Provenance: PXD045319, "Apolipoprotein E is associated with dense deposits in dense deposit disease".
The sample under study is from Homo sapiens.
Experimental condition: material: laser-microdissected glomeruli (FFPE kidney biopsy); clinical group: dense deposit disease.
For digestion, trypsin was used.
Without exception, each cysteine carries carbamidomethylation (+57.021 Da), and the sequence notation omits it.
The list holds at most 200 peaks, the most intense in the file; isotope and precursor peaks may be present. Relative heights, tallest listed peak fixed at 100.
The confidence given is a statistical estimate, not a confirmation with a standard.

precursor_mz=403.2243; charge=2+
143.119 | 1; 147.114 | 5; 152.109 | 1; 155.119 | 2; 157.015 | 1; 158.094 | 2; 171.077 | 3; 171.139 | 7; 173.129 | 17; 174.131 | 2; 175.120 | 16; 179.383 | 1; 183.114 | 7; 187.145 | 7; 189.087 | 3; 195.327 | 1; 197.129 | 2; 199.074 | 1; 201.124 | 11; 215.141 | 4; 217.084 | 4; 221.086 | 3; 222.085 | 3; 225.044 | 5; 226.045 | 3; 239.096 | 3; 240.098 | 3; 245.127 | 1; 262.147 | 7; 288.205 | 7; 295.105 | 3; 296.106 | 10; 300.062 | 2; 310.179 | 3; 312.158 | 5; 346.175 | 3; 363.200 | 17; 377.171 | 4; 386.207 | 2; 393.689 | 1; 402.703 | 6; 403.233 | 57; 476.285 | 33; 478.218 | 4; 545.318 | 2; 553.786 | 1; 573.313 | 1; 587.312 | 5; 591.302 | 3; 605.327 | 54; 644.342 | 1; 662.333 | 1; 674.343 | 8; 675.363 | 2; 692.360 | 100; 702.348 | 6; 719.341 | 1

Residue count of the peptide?
Length: 7 residues.

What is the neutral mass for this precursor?
From (m/z − 1.00728) × 2 we get 804.434 Da.

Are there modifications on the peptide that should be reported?
Negative.

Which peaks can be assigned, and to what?
  158.094 y(1)-NH3
  171.077 int(TS-H2O)
  173.129 a(2)
  174.131 a(2) M+1
  175.120 y(1)
  183.114 b(2)-H2O
  187.145 int(LT-CO)
  189.087 int(TS)
  197.129 int(LT-H2O)
  201.124 b(2)
  215.141 int(LT)
  217.084 int(SE)
  245.127 y(2)-NH3
  312.158 b(3)-H2O
  346.175 y(3)-NH3
  363.200 y(3)
  476.285 y(4)
  587.312 y(5)-H2O
  605.327 y(5)
  674.343 y(6)-H2O
  692.360 y(6)

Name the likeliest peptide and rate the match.
LSELTSR
Match confidence: 99%

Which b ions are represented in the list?
b2.